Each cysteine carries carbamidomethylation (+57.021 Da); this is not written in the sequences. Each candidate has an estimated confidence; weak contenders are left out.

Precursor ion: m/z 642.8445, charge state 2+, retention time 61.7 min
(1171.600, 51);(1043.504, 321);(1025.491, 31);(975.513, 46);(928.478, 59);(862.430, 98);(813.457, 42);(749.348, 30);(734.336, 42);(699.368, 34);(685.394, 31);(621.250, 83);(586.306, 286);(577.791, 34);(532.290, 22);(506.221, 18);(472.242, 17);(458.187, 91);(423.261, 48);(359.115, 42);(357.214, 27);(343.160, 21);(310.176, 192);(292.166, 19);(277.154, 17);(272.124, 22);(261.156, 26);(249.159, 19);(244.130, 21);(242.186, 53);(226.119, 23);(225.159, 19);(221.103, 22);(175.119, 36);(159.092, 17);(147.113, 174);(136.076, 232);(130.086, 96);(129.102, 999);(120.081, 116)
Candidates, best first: {"IKDDQVYIYK": "almost certain"}
Modifications: none
Chemical formula: C60H93N13O18
Bonds covered: 9 of 9
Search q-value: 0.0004
Neutral mass: 1283.674 Da
Residues whose order the peaks leave open: none
Peak labels:
(1171.600, 51) [y9];(1043.504, 321) [y8];(1025.491, 31) [y8-18];(975.513, 46) [b8];(928.478, 59) [y7];(862.430, 98) [b7];(813.457, 42) [y6];(749.348, 30) [unassigned];(734.336, 42) [unassigned];(699.368, 34) [b6];(685.394, 31) [y5];(621.250, 83) [unassigned];(586.306, 286) [y9^2];(577.791, 34) [y9-17^2];(532.290, 22) [unassigned];(506.221, 18) [unassigned];(472.242, 17) [b4];(458.187, 91) [internal DDQV];(423.261, 48) [y3];(359.115, 42) [unassigned];(357.214, 27) [b3];(343.160, 21) [internal DQV];(310.176, 192) [y2];(292.166, 19) [y2-18];(277.154, 17) [internal YI];(272.124, 22) [unassigned];(261.156, 26) [unassigned];(249.159, 19) [internal YI-28];(244.130, 21) [internal KD];(242.186, 53) [b2];(226.119, 23) [unassigned];(225.159, 19) [b2-17];(221.103, 22) [unassigned];(175.119, 36) [unassigned];(159.092, 17) [unassigned];(147.113, 174) [y1];(136.076, 232) [imm Y];(130.086, 96) [y1-17];(129.102, 999) [y1-18];(120.081, 116) [unassigned]

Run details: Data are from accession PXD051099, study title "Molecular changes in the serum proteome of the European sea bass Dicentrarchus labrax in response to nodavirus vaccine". The sample is from Dicentrarchus labrax. Recorded for this sample: material: blood serum. Peptides were generated by digestion with trypsin. Instrument for these spectra: Orbitrap Exploris 480.